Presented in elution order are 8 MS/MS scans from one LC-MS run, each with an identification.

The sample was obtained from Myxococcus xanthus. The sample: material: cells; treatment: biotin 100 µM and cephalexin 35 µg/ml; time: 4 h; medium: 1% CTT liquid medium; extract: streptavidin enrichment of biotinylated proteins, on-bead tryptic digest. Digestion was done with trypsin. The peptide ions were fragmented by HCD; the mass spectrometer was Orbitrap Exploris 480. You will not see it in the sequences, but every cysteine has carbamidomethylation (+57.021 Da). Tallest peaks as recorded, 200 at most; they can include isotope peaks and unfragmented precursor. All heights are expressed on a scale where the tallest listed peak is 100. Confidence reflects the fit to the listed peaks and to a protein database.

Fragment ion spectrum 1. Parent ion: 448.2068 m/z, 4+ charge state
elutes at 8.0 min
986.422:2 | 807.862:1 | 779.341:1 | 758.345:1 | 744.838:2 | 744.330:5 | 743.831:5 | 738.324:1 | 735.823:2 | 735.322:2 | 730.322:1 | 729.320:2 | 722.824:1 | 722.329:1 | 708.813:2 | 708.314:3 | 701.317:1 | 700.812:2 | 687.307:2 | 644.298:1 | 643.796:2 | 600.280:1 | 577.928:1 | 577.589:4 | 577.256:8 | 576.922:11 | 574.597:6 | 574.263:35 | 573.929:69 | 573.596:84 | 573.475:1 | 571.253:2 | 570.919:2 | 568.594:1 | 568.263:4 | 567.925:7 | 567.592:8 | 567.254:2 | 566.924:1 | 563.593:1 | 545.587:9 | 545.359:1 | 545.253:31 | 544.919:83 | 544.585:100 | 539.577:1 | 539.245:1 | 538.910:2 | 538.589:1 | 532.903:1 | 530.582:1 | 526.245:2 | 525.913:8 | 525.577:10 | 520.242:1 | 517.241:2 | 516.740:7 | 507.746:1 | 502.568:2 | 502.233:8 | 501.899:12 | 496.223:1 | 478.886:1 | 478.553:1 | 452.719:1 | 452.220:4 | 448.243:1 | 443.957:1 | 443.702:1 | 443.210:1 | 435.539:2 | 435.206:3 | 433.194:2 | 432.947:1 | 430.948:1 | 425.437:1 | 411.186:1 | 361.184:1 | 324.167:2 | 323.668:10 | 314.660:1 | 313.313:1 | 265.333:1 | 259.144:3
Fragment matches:
  361.184 y3
  259.144 y4++
  323.668 y5++
  452.220 y7++
  516.740 y8++
  435.206 y10+++
  501.899 y12+++
  525.577 y13+++
  544.585 y14+++
  573.596 y15+++
  758.345 b8
  314.660 y5-H2O++
  443.210 y7-H2O++
  643.796 y10-NH3++
  708.314 y11-NH3++
  743.831 y12-NH3++
  807.862 y14-NH3++
  443.702 p-H2O++++
  324.167 y5++ M+1
  435.539 y10+++ M+1
  443.957 p-H2O++++ M+1
  452.719 y7++ M+1
  502.233 y12+++ M+1
  502.568 y12+++ M+2
  517.241 y8++ M+1
  525.913 y13+++ M+1
  526.245 y13+++ M+2
  544.919 y14+++ M+1
  545.253 y14+++ M+2
  545.587 y14+++ M+3
  573.929 y15+++ M+1
  574.263 y15+++ M+2
  574.597 y15+++ M+3
  644.298 y10-NH3++ M+1
  708.813 y11-NH3++ M+1
  744.330 y12-NH3++ M+1
  744.838 y12-NH3++ M+2
Best hit: ASGAAERDEQEEREGR - confident
Mass error: -0.3 ppm
Bonds covered: 10 of 15
Protein: Small ribosomal subunit protein uS2 (rpsB, Q1D1H9)
Protein's organism: Myxococcus xanthus
Observed mass: 1788.798 Da
Residues whose order the peaks leave open: A5-E6, R7-D8, Q10-E11, E14-R16

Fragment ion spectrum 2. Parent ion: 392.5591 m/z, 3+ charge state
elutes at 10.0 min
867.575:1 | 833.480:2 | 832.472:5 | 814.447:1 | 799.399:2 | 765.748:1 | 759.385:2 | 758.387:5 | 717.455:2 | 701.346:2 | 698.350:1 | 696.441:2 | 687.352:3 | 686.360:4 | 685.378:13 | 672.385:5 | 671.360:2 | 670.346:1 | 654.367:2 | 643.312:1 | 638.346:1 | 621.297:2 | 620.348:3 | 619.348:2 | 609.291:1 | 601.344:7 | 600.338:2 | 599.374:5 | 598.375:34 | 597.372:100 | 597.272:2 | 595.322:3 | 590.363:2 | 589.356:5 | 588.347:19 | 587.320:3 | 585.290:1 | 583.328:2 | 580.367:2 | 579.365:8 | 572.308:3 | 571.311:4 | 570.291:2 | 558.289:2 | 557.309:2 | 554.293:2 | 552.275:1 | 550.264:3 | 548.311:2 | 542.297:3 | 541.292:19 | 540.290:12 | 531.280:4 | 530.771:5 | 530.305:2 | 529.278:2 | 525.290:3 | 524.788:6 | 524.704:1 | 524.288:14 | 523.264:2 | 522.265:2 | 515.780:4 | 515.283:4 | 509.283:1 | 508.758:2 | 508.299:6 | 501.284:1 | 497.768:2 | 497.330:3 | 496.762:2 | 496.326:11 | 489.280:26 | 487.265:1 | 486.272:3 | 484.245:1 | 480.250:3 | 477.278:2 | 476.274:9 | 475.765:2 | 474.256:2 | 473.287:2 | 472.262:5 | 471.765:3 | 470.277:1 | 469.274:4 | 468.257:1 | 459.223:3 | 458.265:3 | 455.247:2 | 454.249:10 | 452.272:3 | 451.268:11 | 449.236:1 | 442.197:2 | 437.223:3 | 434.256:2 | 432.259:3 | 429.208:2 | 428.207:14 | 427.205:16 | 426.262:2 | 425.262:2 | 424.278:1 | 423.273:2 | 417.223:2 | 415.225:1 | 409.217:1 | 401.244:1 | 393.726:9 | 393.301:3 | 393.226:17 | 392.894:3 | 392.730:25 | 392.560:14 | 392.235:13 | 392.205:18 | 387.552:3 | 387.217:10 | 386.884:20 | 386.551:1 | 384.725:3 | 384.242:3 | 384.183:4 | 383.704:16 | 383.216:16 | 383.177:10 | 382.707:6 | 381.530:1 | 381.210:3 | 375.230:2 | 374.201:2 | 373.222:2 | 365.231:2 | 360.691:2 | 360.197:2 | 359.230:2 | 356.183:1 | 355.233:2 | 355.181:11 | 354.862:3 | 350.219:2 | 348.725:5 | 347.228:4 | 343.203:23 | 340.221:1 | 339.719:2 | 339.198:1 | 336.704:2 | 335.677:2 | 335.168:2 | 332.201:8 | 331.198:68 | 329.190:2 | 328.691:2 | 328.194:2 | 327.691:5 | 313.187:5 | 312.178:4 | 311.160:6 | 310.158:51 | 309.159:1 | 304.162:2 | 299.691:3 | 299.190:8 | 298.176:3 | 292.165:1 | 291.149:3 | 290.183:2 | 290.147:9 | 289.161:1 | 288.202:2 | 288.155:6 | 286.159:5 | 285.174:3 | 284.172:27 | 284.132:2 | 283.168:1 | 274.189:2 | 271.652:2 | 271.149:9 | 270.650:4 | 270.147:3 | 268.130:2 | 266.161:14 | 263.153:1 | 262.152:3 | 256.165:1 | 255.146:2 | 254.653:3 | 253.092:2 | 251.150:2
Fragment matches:
  347.228 y3
  476.274 y4
  717.455 y6
  359.230 y6++
  832.472 y7
  524.288 y9++
  459.223 b4
  587.320 b5
  415.225 b7++
  471.765 b8++
  515.283 b9++
  458.265 y4-H2O
  350.219 y6-H2O++
  472.262 y8-NH3++
  442.197 b4-NH3
  570.291 b5-NH3
  386.551 p-H2O+++
  386.884 p-NH3+++
  392.560 p+++
  387.217 p-NH3+++ M+1
  387.552 p-NH3+++ M+2
  392.894 p+++ M+1
  477.278 y4 M+1
  515.780 b9++ M+1
  524.788 y9++ M+1
  525.290 y9++ M+2
  833.480 y7 M+1
Best hit: KSQDKLELSK - fairly confident
Mass error: -0.2 ppm
Bonds covered: 8 of 9
Protein: Large ribosomal subunit protein bL33A (rpmG1, Q1D7V0)
Protein's organism: Myxococcus xanthus
Observed mass: 1174.655 Da
Residues whose order the peaks leave open: S2-Q3
Another precursor seems to contribute: SVTLVHK, 2+, precursor 392.24. Ions: y2 284.172, b3 288.155, y4 496.326, y5 597.372, y6 696.441

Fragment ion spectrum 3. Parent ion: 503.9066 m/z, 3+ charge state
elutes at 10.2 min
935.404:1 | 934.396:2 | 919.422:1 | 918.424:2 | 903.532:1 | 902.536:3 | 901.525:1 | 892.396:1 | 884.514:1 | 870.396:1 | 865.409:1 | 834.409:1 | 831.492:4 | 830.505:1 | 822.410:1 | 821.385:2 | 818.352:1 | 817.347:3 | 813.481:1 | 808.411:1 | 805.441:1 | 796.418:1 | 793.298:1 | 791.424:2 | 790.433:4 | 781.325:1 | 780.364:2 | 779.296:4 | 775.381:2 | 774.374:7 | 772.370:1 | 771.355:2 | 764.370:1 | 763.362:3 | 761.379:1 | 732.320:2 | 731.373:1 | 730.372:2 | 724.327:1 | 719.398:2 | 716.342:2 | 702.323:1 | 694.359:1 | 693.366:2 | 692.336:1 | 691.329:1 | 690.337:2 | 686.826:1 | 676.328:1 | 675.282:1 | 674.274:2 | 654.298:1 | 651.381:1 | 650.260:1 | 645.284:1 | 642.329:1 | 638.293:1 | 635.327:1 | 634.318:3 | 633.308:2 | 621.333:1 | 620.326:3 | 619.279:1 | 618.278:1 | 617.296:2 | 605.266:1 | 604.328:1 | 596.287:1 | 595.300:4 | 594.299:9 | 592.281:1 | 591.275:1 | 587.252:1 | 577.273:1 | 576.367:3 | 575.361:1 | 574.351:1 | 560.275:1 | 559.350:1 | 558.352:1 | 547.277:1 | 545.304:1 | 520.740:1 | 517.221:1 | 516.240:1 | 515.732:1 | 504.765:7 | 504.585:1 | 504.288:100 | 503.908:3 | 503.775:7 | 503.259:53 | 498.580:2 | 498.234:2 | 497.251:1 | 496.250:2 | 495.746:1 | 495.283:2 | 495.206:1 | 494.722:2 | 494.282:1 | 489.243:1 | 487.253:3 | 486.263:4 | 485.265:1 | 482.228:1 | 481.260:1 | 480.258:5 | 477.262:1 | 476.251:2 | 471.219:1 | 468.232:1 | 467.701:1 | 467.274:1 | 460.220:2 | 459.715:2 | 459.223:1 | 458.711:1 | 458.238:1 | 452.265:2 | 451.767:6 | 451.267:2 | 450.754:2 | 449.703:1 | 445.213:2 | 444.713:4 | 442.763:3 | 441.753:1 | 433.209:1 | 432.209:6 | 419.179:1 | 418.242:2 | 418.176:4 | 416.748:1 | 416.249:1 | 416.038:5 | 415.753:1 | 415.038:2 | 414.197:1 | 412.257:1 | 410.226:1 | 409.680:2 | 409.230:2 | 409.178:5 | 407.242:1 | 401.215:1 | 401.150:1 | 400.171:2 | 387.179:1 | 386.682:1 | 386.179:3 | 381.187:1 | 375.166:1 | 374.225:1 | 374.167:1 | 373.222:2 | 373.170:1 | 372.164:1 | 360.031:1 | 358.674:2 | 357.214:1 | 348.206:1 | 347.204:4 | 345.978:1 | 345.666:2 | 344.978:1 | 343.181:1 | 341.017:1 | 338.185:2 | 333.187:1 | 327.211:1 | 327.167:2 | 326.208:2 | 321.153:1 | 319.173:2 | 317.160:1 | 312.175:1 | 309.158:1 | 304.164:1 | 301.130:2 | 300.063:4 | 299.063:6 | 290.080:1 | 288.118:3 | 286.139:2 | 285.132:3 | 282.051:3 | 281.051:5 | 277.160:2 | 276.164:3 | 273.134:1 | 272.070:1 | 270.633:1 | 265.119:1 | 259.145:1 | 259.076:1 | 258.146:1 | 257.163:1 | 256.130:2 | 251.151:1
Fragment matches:
  338.185 y2
  480.258 y4
  594.299 y5
  693.366 y6
  865.409 y8
  686.826 y12++
  301.130 b2
  702.323 b6
  817.347 b7
  409.178 b7++
  458.711 b8++
  515.732 b9++
  321.153 y2-NH3
  577.273 y5-NH3
  596.287 y11-H2O++
  270.633 b4-H2O++
  400.171 b7-H2O++
  449.703 b8-H2O++
  273.134 a2
  498.234 p-NH3+++
  503.908 p+++
  409.680 b7++ M+1
  481.260 y4 M+1
  595.300 y5 M+1
  818.352 b7 M+1
Best hit: HYKESGDVNAAYR - confident
Mass error: -1.9 ppm
Bonds covered: 8 of 12
Observed mass: 1508.698 Da
Residues whose order the peaks leave open: K3-S5, Y12-R13

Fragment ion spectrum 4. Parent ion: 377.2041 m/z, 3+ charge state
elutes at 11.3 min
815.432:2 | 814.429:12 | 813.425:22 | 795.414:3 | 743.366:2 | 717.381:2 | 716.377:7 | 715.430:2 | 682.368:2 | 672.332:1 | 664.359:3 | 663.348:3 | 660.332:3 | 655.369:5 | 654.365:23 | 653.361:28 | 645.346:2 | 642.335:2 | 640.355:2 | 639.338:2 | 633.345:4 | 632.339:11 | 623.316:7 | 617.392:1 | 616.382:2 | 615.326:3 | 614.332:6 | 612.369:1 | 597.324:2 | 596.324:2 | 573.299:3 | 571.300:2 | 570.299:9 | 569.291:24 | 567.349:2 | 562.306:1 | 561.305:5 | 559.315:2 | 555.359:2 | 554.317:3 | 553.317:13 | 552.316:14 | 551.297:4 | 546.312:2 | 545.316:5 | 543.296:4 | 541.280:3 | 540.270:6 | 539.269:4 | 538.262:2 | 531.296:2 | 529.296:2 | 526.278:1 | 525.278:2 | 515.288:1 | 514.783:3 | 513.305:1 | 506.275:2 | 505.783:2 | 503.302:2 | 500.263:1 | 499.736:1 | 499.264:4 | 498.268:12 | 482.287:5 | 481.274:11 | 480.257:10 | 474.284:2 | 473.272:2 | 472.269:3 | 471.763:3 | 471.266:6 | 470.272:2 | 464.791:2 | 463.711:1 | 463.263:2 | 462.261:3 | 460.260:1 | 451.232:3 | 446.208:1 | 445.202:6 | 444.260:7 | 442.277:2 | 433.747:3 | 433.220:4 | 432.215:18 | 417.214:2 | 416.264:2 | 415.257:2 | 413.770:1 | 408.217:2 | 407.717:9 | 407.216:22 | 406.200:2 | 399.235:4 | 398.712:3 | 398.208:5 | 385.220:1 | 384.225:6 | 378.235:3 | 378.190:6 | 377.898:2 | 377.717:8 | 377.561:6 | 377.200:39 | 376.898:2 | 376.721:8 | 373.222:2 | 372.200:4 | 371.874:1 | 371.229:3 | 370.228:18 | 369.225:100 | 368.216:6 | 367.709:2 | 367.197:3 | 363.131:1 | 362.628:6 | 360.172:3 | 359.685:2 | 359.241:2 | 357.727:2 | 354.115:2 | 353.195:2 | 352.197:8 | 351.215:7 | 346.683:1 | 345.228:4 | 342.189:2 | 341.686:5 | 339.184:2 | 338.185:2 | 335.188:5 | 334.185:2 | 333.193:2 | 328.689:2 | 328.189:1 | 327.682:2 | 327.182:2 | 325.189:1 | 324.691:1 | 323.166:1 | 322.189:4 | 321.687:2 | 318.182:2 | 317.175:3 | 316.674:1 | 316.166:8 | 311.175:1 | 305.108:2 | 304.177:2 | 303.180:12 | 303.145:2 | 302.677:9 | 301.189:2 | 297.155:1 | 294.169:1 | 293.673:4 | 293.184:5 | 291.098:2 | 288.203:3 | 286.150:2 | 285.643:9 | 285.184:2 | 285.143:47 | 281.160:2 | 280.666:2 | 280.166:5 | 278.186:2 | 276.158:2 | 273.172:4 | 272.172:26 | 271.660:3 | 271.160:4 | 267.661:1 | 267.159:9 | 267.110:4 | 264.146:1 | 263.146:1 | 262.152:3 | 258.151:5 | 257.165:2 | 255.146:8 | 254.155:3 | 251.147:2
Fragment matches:
  272.172 y2
  369.225 y3
  498.268 y4
  716.377 y6
  813.425 y7
  407.216 y7++
  471.266 y8++
  514.783 y9++
  561.305 b5
  281.160 b5++
  632.339 b6
  316.674 b6++
  255.146 y2-NH3
  351.215 y3-H2O
  352.197 y3-NH3
  480.257 y4-H2O
  551.297 y5-H2O
  795.414 y7-H2O
  398.208 y7-H2O++
  462.261 y8-H2O++
  543.296 b5-H2O
  614.332 b6-H2O
  743.366 b7-H2O
  316.166 int. PFA
  373.222 int. KPF
  444.260 int. KPFA
  370.228 y3 M+1
  371.229 y3 M+2
  398.712 y7-H2O++ M+1
  407.717 y7++ M+1
  408.217 y7++ M+2
  471.763 y8++ M+1
  472.269 y8++ M+2
  515.288 y9++ M+1
  562.306 b5 M+1
  633.345 b6 M+1
  717.381 y6 M+1
  814.429 y7 M+1
  815.432 y7 M+2
Best hit: TSKPFAEPPR - confident
Mass error: -2.0 ppm
Bonds covered: 8 of 9
Protein: Amidophosphoribosyltransferase (purF, Q1DDB0)
Protein's organism: Myxococcus xanthus
Observed mass: 1128.590 Da
Residues whose order the peaks leave open: P9-R10

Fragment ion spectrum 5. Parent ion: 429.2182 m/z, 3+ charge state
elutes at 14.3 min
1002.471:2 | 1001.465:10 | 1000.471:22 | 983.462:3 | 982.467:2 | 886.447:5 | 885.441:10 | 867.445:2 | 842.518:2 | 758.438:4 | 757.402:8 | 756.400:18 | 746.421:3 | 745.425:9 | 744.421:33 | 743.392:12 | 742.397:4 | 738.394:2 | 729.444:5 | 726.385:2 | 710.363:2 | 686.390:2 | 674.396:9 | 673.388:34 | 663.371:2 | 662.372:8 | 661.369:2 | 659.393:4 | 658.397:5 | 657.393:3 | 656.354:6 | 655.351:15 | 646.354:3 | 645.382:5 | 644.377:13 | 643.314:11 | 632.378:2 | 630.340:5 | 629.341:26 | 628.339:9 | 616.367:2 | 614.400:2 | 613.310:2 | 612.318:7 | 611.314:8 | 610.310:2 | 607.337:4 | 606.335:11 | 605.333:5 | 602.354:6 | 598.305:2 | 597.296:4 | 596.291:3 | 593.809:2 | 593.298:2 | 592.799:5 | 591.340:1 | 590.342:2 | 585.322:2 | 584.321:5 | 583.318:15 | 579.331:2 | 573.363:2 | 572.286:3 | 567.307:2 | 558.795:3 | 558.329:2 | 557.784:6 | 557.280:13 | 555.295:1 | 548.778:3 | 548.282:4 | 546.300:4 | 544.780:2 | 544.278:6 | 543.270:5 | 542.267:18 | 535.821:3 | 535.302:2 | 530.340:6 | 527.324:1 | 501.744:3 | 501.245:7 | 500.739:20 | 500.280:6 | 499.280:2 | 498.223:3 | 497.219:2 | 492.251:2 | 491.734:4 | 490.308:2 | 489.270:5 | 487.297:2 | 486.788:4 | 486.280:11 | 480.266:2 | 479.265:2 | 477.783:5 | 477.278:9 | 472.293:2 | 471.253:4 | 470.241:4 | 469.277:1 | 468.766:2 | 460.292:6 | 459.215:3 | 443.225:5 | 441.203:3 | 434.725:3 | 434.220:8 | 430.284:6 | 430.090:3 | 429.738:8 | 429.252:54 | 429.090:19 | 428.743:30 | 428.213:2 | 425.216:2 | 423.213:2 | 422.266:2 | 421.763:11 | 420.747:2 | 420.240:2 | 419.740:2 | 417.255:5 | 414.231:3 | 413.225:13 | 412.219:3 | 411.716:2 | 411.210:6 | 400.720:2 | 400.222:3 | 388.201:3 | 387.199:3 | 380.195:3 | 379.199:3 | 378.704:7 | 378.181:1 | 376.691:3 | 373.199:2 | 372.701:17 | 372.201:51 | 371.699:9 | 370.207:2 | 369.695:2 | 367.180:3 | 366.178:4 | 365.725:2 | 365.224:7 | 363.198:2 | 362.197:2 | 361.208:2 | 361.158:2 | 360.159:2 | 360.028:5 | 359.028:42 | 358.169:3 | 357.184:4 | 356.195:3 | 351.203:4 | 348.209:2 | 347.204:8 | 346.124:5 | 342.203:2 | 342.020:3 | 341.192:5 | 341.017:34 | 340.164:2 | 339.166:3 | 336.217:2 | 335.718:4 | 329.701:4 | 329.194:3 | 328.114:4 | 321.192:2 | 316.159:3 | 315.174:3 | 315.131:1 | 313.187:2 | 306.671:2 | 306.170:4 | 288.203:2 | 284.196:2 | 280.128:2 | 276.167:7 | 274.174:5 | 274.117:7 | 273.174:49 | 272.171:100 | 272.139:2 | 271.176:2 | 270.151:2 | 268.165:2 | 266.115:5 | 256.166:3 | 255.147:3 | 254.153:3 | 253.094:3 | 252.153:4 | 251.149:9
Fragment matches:
  276.167 y2
  413.225 y3
  542.267 y4
  655.351 y5
  756.400 y6
  378.704 y6++
  885.441 y7
  443.225 y7++
  1000.471 y8
  500.739 y8++
  557.280 y9++
  592.799 y10++
  738.394 y6-H2O
  369.695 y6-H2O++
  434.220 y7-H2O++
  982.467 y8-H2O
  491.734 y8-H2O++
  268.165 b3-H2O
  423.213 p-H2O+++
  414.231 y3 M+1
  434.725 y7-H2O++ M+1
  501.245 y8++ M+1
  501.744 y8++ M+2
  543.270 y4 M+1
  557.784 y9++ M+1
  593.298 y10++ M+1
  656.354 y5 M+1
  757.402 y6 M+1
  886.447 y7 M+1
  1001.465 y8 M+1
  1002.471 y8 M+2
Best hit: TAIDETLEHTR - confident
Mass error: +1.4 ppm
Bonds covered: 9 of 10
Observed mass: 1284.633 Da
Residues whose order the peaks leave open: T10-R11
Another precursor seems to contribute: IHDLMVK, 2+, precursor 428.24. Ions: b2 251.149, b3 366.178, b4 479.265, y4 490.308, y5 605.333, y6 742.397

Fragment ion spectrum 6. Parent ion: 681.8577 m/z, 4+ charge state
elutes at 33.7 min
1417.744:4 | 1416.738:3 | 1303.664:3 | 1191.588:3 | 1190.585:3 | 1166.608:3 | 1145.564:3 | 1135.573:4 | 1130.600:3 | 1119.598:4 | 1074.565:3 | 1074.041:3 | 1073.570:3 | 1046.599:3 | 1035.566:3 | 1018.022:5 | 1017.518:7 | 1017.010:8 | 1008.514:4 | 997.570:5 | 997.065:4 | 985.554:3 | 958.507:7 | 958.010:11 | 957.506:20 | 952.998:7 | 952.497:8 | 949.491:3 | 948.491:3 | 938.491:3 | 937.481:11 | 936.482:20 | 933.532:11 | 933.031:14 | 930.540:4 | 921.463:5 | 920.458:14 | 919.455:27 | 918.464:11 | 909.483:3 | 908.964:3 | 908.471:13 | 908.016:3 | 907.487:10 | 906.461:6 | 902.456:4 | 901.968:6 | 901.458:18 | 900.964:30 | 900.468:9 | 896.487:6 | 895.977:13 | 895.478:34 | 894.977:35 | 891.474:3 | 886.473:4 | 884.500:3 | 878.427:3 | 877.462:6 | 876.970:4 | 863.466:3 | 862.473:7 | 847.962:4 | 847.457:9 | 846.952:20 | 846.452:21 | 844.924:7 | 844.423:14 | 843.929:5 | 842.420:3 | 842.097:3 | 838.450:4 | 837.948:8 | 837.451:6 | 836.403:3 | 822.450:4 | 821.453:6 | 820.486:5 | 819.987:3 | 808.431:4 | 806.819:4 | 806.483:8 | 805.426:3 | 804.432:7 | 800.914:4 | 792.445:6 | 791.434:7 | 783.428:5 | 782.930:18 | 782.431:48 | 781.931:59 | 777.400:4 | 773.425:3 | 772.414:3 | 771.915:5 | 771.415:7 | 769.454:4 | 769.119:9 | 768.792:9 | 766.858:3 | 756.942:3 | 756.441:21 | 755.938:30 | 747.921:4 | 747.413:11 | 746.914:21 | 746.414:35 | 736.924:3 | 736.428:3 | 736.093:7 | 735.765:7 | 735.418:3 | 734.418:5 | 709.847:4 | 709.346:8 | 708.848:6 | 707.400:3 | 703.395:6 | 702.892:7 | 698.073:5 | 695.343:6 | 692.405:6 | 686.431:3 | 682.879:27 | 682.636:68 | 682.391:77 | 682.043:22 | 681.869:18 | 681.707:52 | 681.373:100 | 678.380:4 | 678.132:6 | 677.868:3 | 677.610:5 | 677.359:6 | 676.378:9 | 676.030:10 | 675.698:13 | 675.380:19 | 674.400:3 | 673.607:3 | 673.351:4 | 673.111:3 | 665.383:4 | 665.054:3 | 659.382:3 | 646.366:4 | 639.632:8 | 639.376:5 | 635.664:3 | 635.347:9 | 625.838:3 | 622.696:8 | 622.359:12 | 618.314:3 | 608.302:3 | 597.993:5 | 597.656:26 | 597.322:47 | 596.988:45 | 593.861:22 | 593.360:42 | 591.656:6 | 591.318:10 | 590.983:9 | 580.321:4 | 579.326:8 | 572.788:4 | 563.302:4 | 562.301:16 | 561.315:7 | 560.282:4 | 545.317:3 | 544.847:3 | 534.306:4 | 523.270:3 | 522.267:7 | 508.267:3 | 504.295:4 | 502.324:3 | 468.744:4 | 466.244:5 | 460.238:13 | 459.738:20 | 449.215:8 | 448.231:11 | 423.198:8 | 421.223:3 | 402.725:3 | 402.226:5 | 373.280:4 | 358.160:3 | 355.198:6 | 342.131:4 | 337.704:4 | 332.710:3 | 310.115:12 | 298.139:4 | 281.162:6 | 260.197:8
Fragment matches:
  260.197 y2
  373.280 y3
  502.324 y4
  544.847 y9++
  659.382 y11++
  702.892 y12++
  746.414 y13++
  781.931 y14++
  846.452 y15++
  894.977 y16++
  596.988 y16+++
  952.497 y17++
  1017.010 y18++
  1073.570 y19++
  466.244 b4
  579.326 b5
  692.405 b6
  821.453 b7
  936.482 b8
  468.744 b8++
  593.360 y10-H2O++
  773.425 y14-NH3++
  837.451 y15-H2O++
  837.948 y15-NH3++
  886.473 y16-NH3++
  1008.514 y18-NH3++
  448.231 b4-H2O
  449.215 b4-NH3
  561.315 b5-H2O
  562.301 b5-NH3
  281.162 b5-H2O++
  674.400 b6-H2O
  675.380 b6-NH3
  337.704 b6-H2O++
  804.432 b7-NH3
  402.226 b7-H2O++
  918.464 b8-H2O
  919.455 b8-NH3
  459.738 b8-H2O++
  508.267 b9-H2O++
  1145.564 b10-NH3
  572.788 b10-H2O++
  608.302 b11-H2O++
  695.343 b13-H2O++
  677.359 p-H2O++++
  677.610 p-NH3++++
  298.139 int. PEA
  342.131 int. EDP
  358.160 int. LED
  402.725 b7-H2O++ M+1
  460.238 b8-H2O++ M+1
  563.302 b5-NH3 M+1
  593.861 y10-H2O++ M+1
  597.322 y16+++ M+1
  597.656 y16+++ M+2
  597.993 y16+++ M+3
  676.378 b6-NH3 M+1
  703.395 y12++ M+1
  746.914 y13++ M+1
  747.413 y13++ M+2
  747.921 y13++ M+3
  782.431 y14++ M+1
  782.930 y14++ M+2
  783.428 y14++ M+3
  822.450 b7 M+1
  838.450 y15-NH3++ M+1
  846.952 y15++ M+1
  847.457 y15++ M+2
  847.962 y15++ M+3
  895.478 y16++ M+1
  895.977 y16++ M+2
  920.458 b8-NH3 M+1
  921.463 b8-NH3 M+2
  937.481 b8 M+1
  938.491 b8 M+2
  952.998 y17++ M+1
  1017.518 y18++ M+1
  1018.022 y18++ M+2
Best hit: QLSHILEDPEASSNDRFVALELLK - fairly confident
Mass error: -4.1 ppm
Bonds covered: 14 of 23
Observed mass: 2723.402 Da
Residues whose order the peaks leave open: Q1-H4, N14-D15, R16-L20, L23-K24
Another precursor seems to contribute: DGHLVLVGAPEKPLDVRPFSLIPTR, 4+, precursor 682.39. Ions: b3 310.115, b4 423.198, b5 522.267, b7 734.418, b9 862.473, y8 930.540

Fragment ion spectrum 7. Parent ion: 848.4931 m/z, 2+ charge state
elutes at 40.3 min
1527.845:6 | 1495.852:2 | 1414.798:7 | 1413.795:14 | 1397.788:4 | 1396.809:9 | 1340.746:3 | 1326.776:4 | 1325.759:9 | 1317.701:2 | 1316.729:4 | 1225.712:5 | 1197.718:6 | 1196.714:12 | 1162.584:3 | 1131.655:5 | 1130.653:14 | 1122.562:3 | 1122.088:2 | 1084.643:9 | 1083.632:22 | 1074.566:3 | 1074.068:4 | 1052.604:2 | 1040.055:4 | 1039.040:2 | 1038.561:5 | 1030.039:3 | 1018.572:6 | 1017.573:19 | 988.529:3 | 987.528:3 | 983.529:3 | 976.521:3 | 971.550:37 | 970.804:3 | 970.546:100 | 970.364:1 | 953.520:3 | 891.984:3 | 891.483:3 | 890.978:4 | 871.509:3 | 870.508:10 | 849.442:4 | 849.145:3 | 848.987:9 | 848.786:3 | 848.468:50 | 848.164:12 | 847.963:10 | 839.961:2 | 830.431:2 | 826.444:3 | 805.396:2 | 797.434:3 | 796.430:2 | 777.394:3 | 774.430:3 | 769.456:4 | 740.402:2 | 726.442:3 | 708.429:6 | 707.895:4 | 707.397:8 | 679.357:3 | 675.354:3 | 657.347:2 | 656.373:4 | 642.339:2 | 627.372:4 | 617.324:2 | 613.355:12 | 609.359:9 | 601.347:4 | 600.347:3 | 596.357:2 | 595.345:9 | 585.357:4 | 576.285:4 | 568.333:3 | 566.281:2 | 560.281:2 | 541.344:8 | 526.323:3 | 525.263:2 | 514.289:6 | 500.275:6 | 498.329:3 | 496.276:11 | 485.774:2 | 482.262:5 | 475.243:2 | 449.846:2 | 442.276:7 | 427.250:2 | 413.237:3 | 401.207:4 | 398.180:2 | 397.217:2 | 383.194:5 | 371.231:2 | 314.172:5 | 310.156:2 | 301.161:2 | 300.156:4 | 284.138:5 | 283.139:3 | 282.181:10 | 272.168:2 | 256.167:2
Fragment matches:
  475.243 y3
  576.285 y4
  675.354 y5
  774.430 y6
  970.546 y8
  485.774 y8++
  1083.632 y9
  1196.714 y10
  1325.759 y11
  1396.809 y12
  1495.852 y13
  371.231 b4
  500.275 b5
  613.355 b6
  726.442 b7
  657.347 y5-H2O
  953.520 y8-NH3
  282.181 b3-H2O
  482.262 b5-H2O
  595.345 b6-H2O
  708.429 b7-H2O
  585.357 a6
  300.156 int. VAE
  314.172 int. AEL
  413.237 int. VAEL
  971.550 y8 M+1
  1084.643 y9 M+1
  1197.718 y10 M+1
Best hit: VTVAELLPVVVTWNR - confident
Mass error: -0.2 ppm
Bonds covered: 10 of 14
Protein: Spermidine synthase (BHS09_25530, A0AAE6G306)
Protein's organism: Myxococcus xanthus
Observed mass: 1694.972 Da
Residues whose order the peaks leave open: V1-T2, P8-V9, W13-R15

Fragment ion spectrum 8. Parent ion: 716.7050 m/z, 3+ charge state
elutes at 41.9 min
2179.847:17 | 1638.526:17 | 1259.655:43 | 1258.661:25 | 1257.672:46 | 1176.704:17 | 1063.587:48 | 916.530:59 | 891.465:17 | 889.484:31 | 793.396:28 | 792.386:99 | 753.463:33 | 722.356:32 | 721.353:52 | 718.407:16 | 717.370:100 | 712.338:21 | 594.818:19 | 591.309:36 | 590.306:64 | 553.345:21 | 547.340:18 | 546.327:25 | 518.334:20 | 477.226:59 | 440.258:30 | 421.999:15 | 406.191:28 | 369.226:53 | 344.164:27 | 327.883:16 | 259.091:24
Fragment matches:
  406.191 y3
  477.226 y4
  590.306 y5
  721.353 y6
  792.386 y7
  891.465 y8
  1259.655 y12
  546.327 b5
  889.484 b8
  1257.672 b12
  518.334 a5
  344.164 int. PM[Oxidation]V
  591.309 y5 M+1
  722.356 y6 M+1
Best hit: VGIYLPM[Oxidation]VPEAAVAMLACAR - fairly confident
Mass error: -0.4 ppm
Bonds covered: 8 of 19
Observed mass: 2147.093 Da
Residues whose order the peaks leave open: V1-L5, P6-V8, P9-A12, C18-R20